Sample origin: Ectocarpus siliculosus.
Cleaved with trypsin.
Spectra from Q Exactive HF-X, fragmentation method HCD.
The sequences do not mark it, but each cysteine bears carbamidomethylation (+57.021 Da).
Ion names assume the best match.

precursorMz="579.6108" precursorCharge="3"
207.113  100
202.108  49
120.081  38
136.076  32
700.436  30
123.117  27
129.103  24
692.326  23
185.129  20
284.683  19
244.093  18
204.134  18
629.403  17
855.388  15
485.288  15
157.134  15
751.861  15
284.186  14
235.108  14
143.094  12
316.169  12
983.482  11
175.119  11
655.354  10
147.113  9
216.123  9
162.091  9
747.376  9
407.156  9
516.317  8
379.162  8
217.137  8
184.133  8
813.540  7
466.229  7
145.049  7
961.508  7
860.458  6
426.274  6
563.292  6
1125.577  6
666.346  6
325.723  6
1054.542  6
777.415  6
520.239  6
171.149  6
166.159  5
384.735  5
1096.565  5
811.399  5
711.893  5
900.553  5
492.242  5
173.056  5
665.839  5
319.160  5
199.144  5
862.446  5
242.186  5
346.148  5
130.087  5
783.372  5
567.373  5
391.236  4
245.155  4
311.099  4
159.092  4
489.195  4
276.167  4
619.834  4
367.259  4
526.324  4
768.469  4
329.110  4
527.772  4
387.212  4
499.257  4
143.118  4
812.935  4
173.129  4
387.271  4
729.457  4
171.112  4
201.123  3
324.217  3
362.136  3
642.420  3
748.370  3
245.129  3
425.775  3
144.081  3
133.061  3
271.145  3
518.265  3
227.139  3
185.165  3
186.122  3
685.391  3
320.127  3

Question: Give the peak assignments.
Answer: 147.113 y1 | 204.134 y2 | 319.160 y3 | 466.229 y4 | 692.326 y6 | 855.388 y7 | 983.482 y8 | 492.242 y8 2+ | 1096.565 y9 | 665.839 y11 2+ | 751.861 y13 2+ | 235.108 b2 | 407.156 b4 | 129.103 y1-H2O | 130.087 y1-NH3 | 186.122 y2-H2O | 207.113 a2 | 379.162 a4 | 244.093 internal GDA | 320.127 internal FGD | 489.195 internal PEFN(+0.98) | 120.081 imm(F) | 136.076 imm(Y) | 666.346 y11 2+ iso1

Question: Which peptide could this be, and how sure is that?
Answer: SFGDAYLKYPEFN(+0.98)GK 0.99